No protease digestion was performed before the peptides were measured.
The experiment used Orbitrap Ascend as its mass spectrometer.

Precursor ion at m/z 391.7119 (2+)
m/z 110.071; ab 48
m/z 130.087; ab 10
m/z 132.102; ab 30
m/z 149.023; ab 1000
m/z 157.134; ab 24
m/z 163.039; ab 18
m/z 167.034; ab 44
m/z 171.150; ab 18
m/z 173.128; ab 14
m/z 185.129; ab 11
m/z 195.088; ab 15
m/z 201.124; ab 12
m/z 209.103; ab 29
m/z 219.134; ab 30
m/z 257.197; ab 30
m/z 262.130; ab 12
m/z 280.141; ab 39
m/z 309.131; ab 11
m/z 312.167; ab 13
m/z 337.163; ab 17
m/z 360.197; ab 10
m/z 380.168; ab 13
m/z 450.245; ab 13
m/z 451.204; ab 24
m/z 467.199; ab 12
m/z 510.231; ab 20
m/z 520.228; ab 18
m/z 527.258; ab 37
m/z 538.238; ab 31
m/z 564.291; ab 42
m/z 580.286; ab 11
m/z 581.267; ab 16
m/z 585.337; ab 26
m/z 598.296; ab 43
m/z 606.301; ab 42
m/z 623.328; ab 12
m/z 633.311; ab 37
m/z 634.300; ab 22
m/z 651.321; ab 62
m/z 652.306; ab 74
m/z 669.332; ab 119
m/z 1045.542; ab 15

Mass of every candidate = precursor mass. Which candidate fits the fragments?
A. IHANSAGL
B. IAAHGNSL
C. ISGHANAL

Choose B, IAAHGNSL. The number of matched b and y ions is 4 for A, 9 for B and 5 for C.

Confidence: secure
Annotated peaks:
mz,ion
110.071,Imm-H
132.102,y1
157.134,a2
185.129,b2
201.124,y2-18
219.134,y2
280.141,int(AAH)
309.131,int(HGN)
337.163,int(AAHG)
380.168,int(AHGN)
450.245,b5
510.231,y5-17
527.258,y5
564.291,b6
580.286,y6-18
581.267,y6-17
598.296,y6
623.328,a7
633.311,b7-18
634.300,b7-17
651.321,b7
652.306,y7-17
669.332,y7